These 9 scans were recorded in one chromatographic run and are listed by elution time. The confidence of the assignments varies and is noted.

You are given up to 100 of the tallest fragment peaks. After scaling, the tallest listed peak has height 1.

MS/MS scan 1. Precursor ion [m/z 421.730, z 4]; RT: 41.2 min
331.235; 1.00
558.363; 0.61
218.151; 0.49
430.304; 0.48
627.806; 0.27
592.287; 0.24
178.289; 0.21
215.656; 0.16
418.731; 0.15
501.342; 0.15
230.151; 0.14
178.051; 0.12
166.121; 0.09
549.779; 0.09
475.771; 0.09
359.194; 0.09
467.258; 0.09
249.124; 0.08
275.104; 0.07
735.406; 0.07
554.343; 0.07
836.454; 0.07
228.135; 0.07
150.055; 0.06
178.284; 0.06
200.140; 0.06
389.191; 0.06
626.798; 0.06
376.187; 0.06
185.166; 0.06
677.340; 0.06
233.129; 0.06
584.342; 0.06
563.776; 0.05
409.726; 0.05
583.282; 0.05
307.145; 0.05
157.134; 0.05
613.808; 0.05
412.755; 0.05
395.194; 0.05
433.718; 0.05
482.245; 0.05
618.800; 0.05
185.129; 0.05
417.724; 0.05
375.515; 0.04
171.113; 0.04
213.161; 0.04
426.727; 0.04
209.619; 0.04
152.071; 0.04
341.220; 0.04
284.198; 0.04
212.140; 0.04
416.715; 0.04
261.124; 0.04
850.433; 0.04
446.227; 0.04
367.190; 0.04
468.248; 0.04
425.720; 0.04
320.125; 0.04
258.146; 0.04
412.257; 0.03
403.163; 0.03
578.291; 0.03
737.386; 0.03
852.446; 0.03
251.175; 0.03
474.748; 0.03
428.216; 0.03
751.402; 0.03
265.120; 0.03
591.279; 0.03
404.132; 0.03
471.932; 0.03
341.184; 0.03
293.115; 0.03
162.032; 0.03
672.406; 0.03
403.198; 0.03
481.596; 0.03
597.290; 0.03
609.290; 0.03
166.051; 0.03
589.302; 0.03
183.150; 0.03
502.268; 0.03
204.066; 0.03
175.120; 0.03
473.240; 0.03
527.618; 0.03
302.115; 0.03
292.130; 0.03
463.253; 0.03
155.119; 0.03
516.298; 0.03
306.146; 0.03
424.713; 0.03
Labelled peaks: y2 218.151 | y3 331.235 | y3++ 166.121 | y4 430.304 | y4++ 215.656 | y5 501.342 | y5++ 251.175 | y6 558.363 | b2 230.151 | b3 359.194 | b4 446.227 | b5 609.290 | b6 737.386 | b7++ 433.718 | b8++ 482.245 | b9++ 563.776 | b9+++ 376.187 | b10++ 592.287 | b10+++ 395.194 | b11++ 627.806 | b12++ 677.340 | y2-H2O 200.140 | b2-H2O 212.140 | b3-H2O 341.184 | b4-H2O 428.216 | b5-H2O 591.279 | b7-H2O++ 424.713 | b8-H2O++ 473.240 | b10-H2O++ 583.282 | b11-H2O++ 618.800 | internal LA-CO 157.134 | internal AV 171.113 | internal LA 185.129 | internal VL-CO 185.166 | internal VL 213.161 | internal GAV 228.135 | internal PY-CO 233.129 | internal KE 258.146 | internal PY 261.124 | internal AVL 284.198 | internal YGA 292.130 | internal GAVL 341.220
Sequences that fit: {"TKESYKEPYGAVLAK": "moderate"}

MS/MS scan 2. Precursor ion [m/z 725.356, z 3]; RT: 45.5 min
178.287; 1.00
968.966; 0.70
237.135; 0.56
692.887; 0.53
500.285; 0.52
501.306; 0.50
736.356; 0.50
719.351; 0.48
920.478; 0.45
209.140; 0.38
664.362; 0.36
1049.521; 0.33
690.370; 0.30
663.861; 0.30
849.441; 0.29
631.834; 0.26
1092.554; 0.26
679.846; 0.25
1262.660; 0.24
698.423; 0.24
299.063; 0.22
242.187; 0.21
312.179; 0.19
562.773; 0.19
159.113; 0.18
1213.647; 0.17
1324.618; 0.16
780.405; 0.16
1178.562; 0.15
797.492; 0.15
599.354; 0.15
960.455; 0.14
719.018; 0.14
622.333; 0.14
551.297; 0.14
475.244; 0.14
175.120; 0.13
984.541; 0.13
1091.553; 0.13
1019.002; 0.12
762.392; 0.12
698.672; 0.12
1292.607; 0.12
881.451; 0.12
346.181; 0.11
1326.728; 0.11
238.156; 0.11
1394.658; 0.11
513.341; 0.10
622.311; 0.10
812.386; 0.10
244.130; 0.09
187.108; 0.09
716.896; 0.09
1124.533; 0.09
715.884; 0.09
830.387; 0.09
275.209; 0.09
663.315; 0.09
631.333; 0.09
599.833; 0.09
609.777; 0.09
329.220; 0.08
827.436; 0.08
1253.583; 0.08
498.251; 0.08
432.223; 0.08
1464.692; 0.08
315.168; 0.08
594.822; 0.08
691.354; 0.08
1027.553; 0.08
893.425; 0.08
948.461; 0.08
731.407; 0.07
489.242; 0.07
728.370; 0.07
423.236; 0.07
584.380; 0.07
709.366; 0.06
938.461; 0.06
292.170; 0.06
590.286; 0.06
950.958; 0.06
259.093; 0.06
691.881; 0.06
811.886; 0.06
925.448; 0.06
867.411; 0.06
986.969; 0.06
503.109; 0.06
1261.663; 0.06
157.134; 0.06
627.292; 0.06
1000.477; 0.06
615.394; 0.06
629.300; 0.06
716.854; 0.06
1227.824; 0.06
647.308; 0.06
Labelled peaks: y1 175.120 | y2 312.179 | y3 475.244 | y4 622.311 | y5 736.356 | y6 849.441 | y7 920.478 | y8 1049.521 | y9 1178.562 | y10 1292.607 | y12 1464.692 | y14++ 811.886 | y16++ 925.448 | y17++ 968.966 | b2 237.135 | b4 423.236 | b5 551.297 | b6 622.333 | b7 709.366 | b8 780.405 | b9 881.451 | b10++ 498.251 | b11 1124.533 | b11++ 562.773 | b12 1253.583 | b12++ 627.292 | b13 1324.618 | b14++ 719.351 | y17-NH3++ 960.455 | b7-H2O 691.354 | b7-H2O++ 346.181 | b8-H2O 762.392 | b9-H2O++ 432.223 | b10-H2O++ 489.242 | a2 209.140 | parent-H2O+++ 719.018 | internal VS-CO 159.113 | internal VS 187.108 | internal EE 259.093 | internal SVQ 315.168 | y14++ isotope 812.386
Sequences that fit: {"HVSVQASATNEEAINFYHR selected as M+1": "very high"}
Modified residues: none
Monoisotopic mass: 2172.0348 Da
Backbone bonds with an ion: 17 of 18
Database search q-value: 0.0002

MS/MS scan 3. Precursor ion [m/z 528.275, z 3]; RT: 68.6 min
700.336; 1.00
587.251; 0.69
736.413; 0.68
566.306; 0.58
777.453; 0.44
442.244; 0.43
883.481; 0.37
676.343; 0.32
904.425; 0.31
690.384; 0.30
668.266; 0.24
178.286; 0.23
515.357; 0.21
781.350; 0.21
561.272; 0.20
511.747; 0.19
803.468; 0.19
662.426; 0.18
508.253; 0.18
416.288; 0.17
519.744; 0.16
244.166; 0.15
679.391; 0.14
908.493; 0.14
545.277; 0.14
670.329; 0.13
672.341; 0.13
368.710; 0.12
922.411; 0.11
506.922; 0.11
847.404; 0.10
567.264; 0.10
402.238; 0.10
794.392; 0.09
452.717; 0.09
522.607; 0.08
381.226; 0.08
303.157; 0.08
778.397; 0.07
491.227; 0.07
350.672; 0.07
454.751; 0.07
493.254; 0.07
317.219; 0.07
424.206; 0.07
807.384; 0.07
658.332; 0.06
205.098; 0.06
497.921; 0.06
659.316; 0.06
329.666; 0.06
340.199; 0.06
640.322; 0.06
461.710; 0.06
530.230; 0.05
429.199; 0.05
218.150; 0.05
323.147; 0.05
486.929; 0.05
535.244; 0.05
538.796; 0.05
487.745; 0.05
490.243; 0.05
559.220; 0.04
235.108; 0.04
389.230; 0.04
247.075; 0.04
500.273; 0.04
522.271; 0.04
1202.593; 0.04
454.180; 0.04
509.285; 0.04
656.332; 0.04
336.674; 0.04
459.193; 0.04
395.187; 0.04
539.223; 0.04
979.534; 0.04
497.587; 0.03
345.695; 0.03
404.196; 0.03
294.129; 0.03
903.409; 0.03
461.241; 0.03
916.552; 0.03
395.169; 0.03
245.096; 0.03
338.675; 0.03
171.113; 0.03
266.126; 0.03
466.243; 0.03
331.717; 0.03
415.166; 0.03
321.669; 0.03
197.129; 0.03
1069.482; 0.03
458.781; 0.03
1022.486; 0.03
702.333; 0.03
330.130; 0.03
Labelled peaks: y2 244.166 | y3 381.226 | y4 509.285 | y5 566.306 | y6 679.391 | y6++ 340.199 | y7 736.413 | y7++ 368.710 | y8 883.481 | y8++ 442.244 | b4 459.193 | b5 530.230 | b6 587.251 | b7 700.336 | b8 847.404 | b9 904.425 | b12 1202.593 | b13++ 670.329 | y9-NH3 979.534 | a7 672.341 | parent-H2O+++ 522.271 | internal GI 171.113 | internal T[Dehydrated]L 197.129 | internal FG 205.098 | internal QH 266.126 | internal GQH 323.147
Sequences that fit: {"M[Oxidation]DT[Dehydrated]LAGIFGIGQHPK": "low", "M[Oxidation]D[Dehydrated]TLAGIFGIGQHPK": "low"}

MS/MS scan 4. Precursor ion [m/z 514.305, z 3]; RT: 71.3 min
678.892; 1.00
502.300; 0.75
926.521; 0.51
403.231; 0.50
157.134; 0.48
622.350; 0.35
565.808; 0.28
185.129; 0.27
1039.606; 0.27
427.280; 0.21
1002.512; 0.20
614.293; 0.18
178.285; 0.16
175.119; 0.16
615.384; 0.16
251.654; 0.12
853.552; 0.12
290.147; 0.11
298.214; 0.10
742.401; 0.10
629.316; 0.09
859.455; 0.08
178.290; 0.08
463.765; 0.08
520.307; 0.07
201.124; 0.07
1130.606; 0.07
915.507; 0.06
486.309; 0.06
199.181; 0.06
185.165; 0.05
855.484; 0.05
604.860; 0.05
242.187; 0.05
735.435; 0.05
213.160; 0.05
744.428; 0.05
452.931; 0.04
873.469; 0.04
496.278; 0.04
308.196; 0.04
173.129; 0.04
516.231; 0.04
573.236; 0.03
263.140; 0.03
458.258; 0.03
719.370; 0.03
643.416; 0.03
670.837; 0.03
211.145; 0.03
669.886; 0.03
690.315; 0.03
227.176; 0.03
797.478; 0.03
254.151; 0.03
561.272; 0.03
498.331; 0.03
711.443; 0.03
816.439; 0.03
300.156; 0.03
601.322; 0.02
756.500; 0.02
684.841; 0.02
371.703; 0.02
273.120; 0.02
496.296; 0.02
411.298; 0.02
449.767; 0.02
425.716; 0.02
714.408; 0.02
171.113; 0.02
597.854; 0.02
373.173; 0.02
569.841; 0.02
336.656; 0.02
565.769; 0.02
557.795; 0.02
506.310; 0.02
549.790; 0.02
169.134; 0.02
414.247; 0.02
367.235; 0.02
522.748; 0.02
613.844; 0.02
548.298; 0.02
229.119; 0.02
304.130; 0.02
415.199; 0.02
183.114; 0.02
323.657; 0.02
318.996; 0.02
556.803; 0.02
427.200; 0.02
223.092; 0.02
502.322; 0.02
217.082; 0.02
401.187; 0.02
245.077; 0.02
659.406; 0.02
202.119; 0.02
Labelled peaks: y1 175.119 | y2 290.147 | y3 403.231 | y3++ 202.119 | y4 502.300 | y4++ 251.654 | y5 615.384 | y5++ 308.196 | y6 744.428 | y7 859.455 | y8 1002.512 | y9 1130.606 | y9++ 565.808 | y10++ 622.350 | y11++ 678.892 | y11+++ 452.931 | y12++ 735.435 | b2 185.129 | b3 298.214 | b4 411.298 | b7 797.478 | b8 926.521 | b8++ 463.765 | b9 1039.606 | b9++ 520.307 | b10++ 569.841 | y2-NH3 273.120 | y9-H2O++ 556.803 | y11-H2O++ 669.886 | a2 157.134 | internal IV-CO 185.165 | internal LL-CO 199.181 | internal ID-CO 201.124 | internal IV 213.160 | internal DE-CO 217.082 | internal LL 227.176 | internal ID 229.119 | internal LK 242.187 | internal DE 245.077 | internal LLKE[Methyl] 498.331 | internal KE[Methyl]DE 516.231
Sequences that fit: {"ALLLKE[Methyl]DEIVIDR": "moderate", "ALLLKED[Methyl]EIVIDR": "very low"}

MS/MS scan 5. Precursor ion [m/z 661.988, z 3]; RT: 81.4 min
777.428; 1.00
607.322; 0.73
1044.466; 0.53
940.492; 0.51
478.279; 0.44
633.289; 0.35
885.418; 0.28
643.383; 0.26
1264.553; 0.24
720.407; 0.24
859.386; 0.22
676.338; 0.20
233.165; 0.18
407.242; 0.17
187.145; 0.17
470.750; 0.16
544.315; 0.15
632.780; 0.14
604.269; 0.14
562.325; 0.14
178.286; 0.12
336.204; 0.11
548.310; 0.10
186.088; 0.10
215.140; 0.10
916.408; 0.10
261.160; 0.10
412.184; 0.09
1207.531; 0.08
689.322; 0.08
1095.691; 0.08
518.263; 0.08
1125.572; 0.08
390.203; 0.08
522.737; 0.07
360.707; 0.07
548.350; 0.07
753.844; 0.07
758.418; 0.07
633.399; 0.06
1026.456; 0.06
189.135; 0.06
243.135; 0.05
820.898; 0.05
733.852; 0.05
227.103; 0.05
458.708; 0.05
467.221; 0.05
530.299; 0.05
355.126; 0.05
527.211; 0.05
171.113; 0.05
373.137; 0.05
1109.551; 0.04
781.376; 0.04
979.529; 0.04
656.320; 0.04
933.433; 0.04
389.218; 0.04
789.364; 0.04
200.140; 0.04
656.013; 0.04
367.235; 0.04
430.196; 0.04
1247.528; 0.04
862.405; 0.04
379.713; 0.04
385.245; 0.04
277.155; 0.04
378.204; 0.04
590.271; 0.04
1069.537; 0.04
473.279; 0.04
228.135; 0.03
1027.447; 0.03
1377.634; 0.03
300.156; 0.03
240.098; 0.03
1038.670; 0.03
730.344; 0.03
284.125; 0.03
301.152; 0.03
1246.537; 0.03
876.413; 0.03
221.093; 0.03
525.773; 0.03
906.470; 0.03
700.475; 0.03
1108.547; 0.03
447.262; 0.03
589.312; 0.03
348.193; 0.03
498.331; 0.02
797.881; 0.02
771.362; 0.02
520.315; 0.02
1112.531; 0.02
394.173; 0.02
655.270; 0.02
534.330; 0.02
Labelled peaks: y1 189.135 | y2 336.204 | y3 407.242 | y4 478.279 | y5 607.322 | y6 720.407 | y6++ 360.707 | y7 777.428 | y7++ 389.218 | y8 940.492 | y8++ 470.750 | y10 1125.572 | y12++ 676.338 | y13++ 733.852 | y14++ 797.881 | y15++ 862.405 | b2 261.160 | b3 390.203 | b4 518.263 | b5 633.289 | b6 730.344 | b7 859.386 | b8 916.408 | b9 1044.466 | b10 1207.531 | b11 1264.553 | b12 1377.634 | y5-H2O 589.312 | y9-H2O++ 525.773 | y10-NH3 1108.547 | y14-NH3++ 789.364 | b9-H2O 1026.456 | b9-NH3 1027.447 | b11-H2O 1246.537 | b11-NH3 1247.528 | a2 233.165 | parent-NH3+++ 656.320 | internal GL 171.113 | internal GQ 186.088 | internal IE-CO 215.140 | internal YG 221.093 | internal PE 227.103 | internal IE 243.135 | internal PEG 284.125 | internal GLE 300.156 | internal EQD-H2O 355.126 | internal EQD 373.137 | internal PEGQ 412.184
Sequences that fit: {"FIEQDPEGQYGLEAAFR[Methyl]": "high"}
Modified residues: methylation on R17
Monoisotopic mass: 1982.9374 Da
Backbone bonds with an ion: 15 of 16
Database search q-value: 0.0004

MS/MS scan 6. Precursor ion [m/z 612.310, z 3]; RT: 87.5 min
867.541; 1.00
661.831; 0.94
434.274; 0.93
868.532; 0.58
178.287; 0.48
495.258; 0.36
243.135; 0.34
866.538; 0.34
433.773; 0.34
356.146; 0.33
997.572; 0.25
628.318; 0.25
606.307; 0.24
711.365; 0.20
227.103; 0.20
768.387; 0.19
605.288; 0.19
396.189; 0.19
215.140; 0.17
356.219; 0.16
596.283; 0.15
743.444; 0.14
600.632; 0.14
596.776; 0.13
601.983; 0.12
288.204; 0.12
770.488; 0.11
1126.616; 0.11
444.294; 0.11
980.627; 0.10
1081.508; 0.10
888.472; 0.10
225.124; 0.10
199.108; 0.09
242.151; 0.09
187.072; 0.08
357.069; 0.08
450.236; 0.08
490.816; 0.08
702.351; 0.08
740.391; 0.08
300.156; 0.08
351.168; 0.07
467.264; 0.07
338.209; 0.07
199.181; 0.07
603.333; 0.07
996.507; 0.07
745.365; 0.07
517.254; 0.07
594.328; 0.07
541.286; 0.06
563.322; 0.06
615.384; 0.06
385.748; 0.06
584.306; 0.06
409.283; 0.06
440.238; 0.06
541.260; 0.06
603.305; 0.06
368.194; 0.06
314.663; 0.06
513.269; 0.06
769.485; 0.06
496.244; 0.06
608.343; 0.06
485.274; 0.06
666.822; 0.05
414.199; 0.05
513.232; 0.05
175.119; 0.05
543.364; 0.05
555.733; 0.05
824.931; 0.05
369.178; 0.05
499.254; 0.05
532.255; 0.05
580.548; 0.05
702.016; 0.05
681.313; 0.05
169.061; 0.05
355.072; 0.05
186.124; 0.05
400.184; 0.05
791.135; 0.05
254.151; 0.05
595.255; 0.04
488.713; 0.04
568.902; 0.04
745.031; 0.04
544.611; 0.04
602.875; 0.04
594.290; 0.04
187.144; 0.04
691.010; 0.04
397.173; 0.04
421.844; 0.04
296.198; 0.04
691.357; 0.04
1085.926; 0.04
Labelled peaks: y1 175.119 | y4 440.238 | y5 541.286 | y6 628.318 | y6++ 314.663 | y8 888.472 | y12++ 711.365 | y13++ 768.387 | y14++ 824.931 | b2 187.072 | b3 300.156 | b4 414.199 | b2-H2O 169.061 | b4-H2O 396.189 | b4-NH3 397.173 | parent-H2O+++ 606.307
Sequences that fit: {"EGLNELQYFISTHGAR": "low"}

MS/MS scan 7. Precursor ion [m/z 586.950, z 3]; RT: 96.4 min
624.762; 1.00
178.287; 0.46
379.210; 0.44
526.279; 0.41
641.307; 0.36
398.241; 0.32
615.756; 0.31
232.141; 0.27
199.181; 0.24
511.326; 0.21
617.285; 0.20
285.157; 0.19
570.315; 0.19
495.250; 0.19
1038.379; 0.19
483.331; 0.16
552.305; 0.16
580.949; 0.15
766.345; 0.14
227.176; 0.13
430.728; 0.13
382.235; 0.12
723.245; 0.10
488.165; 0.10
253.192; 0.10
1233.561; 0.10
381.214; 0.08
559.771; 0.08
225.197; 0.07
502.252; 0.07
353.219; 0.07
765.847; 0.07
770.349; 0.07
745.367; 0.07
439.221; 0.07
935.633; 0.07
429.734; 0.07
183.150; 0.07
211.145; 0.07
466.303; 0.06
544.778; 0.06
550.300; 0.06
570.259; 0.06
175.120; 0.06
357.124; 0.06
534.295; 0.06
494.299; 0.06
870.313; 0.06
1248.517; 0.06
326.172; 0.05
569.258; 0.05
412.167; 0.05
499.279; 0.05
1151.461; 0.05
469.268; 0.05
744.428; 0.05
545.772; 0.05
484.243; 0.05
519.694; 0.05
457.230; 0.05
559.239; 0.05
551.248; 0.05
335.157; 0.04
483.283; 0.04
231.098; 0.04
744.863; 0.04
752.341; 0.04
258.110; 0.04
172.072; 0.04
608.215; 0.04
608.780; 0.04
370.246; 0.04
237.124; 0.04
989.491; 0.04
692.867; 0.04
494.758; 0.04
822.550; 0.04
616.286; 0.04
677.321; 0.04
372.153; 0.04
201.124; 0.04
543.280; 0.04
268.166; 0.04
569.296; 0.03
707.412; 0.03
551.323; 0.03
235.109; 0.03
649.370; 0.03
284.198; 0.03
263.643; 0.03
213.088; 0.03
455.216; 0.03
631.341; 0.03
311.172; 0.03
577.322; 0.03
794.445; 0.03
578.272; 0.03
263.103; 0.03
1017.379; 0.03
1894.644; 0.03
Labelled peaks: y1 175.120 | y2 232.141 | y3 379.210 | y4 526.279 | y4++ 263.643 | y5 641.307 | y6 770.349 | y8 1038.379 | y8++ 519.694 | y9 1151.461 | y10 1248.517 | y10++ 624.762 | b2 227.176 | b4 398.241 | b5 511.326 | b9 989.491 | b11 1233.561 | y6-H2O 752.341 | y10-H2O++ 615.756 | b4-NH3 381.214 | b5-NH3 494.299 | a2 199.181 | a4 370.246 | a5 483.331 | parent-H2O+++ 580.949 | internal NG 172.072 | internal IP-CO 183.150 | internal IP 211.145 | internal DF-CO 235.109 | internal DF 263.103 | internal GIP 268.166 | internal LNG 285.157 | internal PID[Cation:Al]EE 608.215 | internal PID[Cation:Al]EED 723.245
Sequences that fit: {"LLNGIPIDEEDFFGR + an aluminium ion in place of three protons (+23.958 Da) (site open)": "high"}

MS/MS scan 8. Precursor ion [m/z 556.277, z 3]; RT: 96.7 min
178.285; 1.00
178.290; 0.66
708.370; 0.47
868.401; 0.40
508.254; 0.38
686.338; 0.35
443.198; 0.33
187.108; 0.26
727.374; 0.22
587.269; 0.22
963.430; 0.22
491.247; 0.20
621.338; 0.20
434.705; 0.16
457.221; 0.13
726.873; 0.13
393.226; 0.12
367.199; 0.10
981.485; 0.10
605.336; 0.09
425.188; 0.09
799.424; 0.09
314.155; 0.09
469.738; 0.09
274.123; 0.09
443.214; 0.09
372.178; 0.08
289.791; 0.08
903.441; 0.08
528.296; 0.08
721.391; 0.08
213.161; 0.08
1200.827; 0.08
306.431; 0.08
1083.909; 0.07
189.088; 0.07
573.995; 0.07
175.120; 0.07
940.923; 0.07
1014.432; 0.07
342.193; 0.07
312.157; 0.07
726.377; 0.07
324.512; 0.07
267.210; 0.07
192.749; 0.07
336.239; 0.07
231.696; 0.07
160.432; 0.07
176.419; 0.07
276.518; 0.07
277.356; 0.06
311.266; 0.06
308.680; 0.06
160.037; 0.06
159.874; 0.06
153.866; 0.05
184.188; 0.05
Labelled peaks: y1 175.120 | y3 393.226 | y4 508.254 | y5 621.338 | y6 708.370 | y7 868.401 | y7++ 434.705 | y8 981.485 | y8++ 491.247 | b5 587.269 | b6 686.338 | b7 799.424 | a2 189.088
Sequences that fit: {"DTEQLVIC[Carbamidomethyl]SLDFAR": "very high"}
Modified residues: carbamidomethylation on C8
Monoisotopic mass: 1665.8032 Da
Backbone bonds with an ion: 8 of 13
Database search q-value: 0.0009

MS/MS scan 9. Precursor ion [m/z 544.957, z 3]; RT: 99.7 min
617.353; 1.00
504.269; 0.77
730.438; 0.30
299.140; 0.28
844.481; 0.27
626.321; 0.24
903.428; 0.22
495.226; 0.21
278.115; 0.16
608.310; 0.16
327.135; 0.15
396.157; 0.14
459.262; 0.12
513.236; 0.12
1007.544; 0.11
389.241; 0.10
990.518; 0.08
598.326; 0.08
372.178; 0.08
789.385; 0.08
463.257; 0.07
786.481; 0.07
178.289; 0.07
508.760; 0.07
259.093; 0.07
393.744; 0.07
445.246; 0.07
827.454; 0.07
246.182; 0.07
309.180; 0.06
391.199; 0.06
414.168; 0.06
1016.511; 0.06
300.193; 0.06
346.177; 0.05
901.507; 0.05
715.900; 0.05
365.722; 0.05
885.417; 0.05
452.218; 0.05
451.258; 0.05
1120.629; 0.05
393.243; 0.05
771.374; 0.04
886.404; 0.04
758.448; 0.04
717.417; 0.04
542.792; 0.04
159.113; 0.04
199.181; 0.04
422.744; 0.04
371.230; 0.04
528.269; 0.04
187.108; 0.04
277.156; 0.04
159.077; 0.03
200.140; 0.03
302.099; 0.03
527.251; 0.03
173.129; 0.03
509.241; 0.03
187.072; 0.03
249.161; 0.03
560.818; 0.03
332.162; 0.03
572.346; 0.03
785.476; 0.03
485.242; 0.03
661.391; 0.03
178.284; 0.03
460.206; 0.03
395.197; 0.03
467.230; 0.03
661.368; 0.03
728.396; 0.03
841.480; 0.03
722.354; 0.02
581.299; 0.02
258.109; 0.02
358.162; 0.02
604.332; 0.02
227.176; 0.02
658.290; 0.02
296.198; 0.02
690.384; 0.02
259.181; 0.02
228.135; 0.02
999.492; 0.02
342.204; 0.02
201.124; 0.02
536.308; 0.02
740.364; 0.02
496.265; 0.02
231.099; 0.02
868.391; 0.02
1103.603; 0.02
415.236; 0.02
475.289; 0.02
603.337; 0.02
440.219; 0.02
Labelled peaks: y2 246.182 | y3 389.241 | y4 504.269 | y5 617.353 | y5++ 309.180 | y6 730.438 | y6++ 365.722 | y7 844.481 | y7++ 422.744 | y8 1007.544 | y9 1120.629 | y9++ 560.818 | b2 327.135 | b3 414.168 | b4 513.236 | b5 626.321 | b6 789.385 | b7 903.428 | b8 1016.511 | y3-H2O 371.230 | y7-NH3 827.454 | y8-NH3 990.518 | y9-NH3 1103.603 | b3-H2O 396.157 | b4-H2O 495.226 | b5-H2O 608.310 | b6-H2O 771.374 | b7-H2O 885.417 | b7-NH3 886.404 | b8-NH3 999.492 | a2 299.140 | a4 485.242 | a5 598.326 | internal SV-CO 159.113 | internal SV 187.108 | internal LI-CO 199.181 | internal NL-CO 200.140 | internal LI 227.176 | internal NL 228.135 | internal DE[Methyl]-CO 231.099 | internal IY-CO 249.161 | internal DE[Methyl] 259.093 | internal IY 277.156 | internal YN 278.115 | internal SVI 300.193 | internal LID 342.204 | internal DE[Methyl]V 358.162 | internal IDE[Methyl] 372.178 | internal IYN 391.199 | internal YSVI 463.257
Sequences that fit: {"YYSVIYNLIDE[Methyl]VK": "high"}
Modified residues: methylation on E11
Monoisotopic mass: 1631.8447 Da
Backbone bonds with an ion: 10 of 12
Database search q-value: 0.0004

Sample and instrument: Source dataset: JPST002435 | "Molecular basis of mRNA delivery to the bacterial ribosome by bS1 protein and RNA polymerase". Biological source: Escherichia coli. The study examines how the 30S ribosomal subunit is recruited to mRNAs by ribosomal protein bS1 and RNA polymerase, combining cryo-EM, single-molecule fluorescence and whole-cell cross-linking mass spectrometry. These runs are peptide size-exclusion fractions of one cross-linked E. coli sample enriched by RNA polymerase (RpoB) pull-down, each injected once or twice. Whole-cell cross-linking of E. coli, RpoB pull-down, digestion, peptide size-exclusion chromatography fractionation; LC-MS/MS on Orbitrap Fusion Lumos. Sample details: fraction: peptide SEC fraction 10. Proteins were subjected to digestion with trypsin. The mass spectrometer used was Orbitrap Fusion Lumos, with HCD as the fragmentation method.